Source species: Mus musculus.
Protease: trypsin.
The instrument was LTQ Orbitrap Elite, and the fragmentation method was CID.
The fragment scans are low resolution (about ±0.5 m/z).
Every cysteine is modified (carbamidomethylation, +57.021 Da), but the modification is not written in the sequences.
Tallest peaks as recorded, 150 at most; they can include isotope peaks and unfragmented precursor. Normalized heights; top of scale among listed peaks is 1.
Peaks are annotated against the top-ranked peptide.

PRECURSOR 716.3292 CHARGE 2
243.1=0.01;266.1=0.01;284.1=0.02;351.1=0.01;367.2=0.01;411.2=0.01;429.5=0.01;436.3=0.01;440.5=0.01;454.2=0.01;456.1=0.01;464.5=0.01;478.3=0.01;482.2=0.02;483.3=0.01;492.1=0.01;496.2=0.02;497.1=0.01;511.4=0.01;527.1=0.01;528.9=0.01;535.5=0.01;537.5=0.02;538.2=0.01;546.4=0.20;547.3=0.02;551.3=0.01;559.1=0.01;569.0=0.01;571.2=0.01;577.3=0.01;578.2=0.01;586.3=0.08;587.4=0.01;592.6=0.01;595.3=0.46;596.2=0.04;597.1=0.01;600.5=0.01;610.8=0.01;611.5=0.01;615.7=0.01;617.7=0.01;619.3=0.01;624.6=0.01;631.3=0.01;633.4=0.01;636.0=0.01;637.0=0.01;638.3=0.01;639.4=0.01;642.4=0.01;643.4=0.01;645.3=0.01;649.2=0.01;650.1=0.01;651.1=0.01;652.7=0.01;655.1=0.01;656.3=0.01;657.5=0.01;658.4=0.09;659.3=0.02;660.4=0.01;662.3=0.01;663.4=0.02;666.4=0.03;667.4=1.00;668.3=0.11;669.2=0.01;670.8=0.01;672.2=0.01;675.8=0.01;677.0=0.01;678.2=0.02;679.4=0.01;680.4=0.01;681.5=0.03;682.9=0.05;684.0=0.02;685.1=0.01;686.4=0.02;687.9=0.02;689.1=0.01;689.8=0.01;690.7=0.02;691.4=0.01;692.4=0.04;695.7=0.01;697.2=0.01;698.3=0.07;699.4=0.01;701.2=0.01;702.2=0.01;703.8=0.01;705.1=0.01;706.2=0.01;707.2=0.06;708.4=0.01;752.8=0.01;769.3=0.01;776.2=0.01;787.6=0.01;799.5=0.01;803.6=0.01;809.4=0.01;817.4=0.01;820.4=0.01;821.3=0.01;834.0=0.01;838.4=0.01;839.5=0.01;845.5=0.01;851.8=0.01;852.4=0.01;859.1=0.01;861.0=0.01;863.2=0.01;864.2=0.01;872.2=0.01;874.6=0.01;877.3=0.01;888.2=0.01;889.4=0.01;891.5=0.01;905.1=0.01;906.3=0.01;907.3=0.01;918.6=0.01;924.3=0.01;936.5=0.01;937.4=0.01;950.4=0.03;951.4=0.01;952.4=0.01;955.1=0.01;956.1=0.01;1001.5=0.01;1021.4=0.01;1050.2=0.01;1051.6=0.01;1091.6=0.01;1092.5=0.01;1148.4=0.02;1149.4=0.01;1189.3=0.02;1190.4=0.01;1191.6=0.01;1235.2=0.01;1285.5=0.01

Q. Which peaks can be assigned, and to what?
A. 496.2 y4+, 663.4 y5+, 950.4 y8+, 1189.3 y11+, 595.3 y11++, 546.4 y11-H3PO4++, 586.3 y11-H2O++, 667.4 parent-H3PO4++, 707.2 parent-H2O++, 497.1 y4+ M+1, 951.4 y8+ M+1, 1190.4 y11+ M+1

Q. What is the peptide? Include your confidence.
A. LEPAASSLS[Phospho]PDHK
How sure: almost certain, 98%
Runners-up: nothing close

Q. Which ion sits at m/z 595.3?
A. Ion y11++ is the peak at m/z 595.3: the last 11 residues (PAASSLSPDHK), charge 2+.

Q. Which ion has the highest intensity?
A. Identity of m/z 667.4: parent-H3PO4++ - the whole peptide after loss of phosphoric acid.

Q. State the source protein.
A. PALM2-AKAP2 fusion protein (Pakap, O54931), residues 183 to 195.

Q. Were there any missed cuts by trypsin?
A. Zero missed sites.